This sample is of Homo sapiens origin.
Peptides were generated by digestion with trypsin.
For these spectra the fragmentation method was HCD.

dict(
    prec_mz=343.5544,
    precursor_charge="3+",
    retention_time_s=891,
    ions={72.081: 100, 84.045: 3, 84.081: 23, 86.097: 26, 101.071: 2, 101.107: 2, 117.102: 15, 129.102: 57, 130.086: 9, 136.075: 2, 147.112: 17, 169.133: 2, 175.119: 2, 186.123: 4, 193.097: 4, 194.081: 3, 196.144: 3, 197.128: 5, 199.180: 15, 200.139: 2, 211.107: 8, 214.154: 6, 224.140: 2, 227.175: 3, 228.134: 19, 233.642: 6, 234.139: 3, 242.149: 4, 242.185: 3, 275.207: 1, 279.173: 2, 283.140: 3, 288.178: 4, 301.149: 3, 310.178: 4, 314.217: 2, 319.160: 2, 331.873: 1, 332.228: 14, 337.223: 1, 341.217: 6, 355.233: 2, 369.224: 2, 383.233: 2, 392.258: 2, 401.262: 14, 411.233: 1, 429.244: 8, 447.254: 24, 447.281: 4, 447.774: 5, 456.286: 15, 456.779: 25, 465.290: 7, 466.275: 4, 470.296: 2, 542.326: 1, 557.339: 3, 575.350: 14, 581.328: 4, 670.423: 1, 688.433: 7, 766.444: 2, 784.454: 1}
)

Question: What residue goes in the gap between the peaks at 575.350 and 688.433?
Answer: Spacing 113.083 -> leucine or isoleucine (L/I), residue mass 113.084.

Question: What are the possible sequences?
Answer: VQLIKN[Deamidated]GKK, confident, 99%

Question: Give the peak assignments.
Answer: 72.08 (imm. V), 129.10 (y1-18), 86.10 (imm. L/I), 456.78 (y8-17^2+), 447.25 (y4), 84.08 (imm. K-17), 228.13 (b2), 147.11 (y1), 199.18 (int(LI-28)), 575.35 (y5), 401.26 (y7^2+), 332.23 (y3), 130.09 (y1-17), 429.24 (y4-18), 211.11 (b2-17), 465.29 (y8^2+), 688.43 (y6), 214.15 (int(QL-28)), 341.22 (b3), 186.12 (int(GK)), 288.18 (y5^2+), 242.15 (int(QL)), 242.19 (int(IK)), 301.15 (int(KN[Deamidated]G)), 227.18 (int(LI)), 84.05 (imm. Q-17), 101.07 (imm. Q), 470.30 (int(LIKN[Deamidated])), 101.11 (imm. K), 200.14 (a2), 314.22 (y3-18), 355.23 (int(QLI)), 275.21 (y2)